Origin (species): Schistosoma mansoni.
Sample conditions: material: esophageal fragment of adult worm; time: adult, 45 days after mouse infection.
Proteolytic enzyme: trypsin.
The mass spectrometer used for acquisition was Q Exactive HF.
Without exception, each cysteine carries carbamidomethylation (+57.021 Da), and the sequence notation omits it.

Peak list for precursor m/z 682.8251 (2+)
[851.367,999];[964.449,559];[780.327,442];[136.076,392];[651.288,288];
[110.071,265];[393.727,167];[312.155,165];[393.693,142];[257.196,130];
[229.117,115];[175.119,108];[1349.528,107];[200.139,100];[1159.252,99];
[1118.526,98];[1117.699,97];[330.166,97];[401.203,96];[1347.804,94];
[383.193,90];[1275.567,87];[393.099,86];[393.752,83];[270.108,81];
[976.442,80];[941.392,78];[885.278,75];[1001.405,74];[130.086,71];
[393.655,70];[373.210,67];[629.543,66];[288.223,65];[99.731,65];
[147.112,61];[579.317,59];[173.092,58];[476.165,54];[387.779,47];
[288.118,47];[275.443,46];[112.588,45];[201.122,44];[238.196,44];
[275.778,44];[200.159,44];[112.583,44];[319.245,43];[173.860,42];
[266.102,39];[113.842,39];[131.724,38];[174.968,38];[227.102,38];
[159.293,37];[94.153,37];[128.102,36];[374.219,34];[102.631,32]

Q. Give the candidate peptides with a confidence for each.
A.
* LDTALAESQTCR	99%

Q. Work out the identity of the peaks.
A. 175.119 (y1 +R), 651.288 (y5), 780.327 (y6 +E), 851.367 (y7 +A), 964.449 (y8 +L), 229.117 (b2 +LD), 330.166 (b3 +T), 401.203 (b4 +A), 1118.526 (y10-H2O), 312.155 (b3-H2O), 383.193 (b4-H2O), 201.122 (a2), 373.210 (a4), 173.092 (internal TA), 270.108 (internal DTA-H2O), 288.118 (internal DTA)

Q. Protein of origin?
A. Exocyst complex component sec6, 3 (A0A5K4FD83), residues 72 to 83.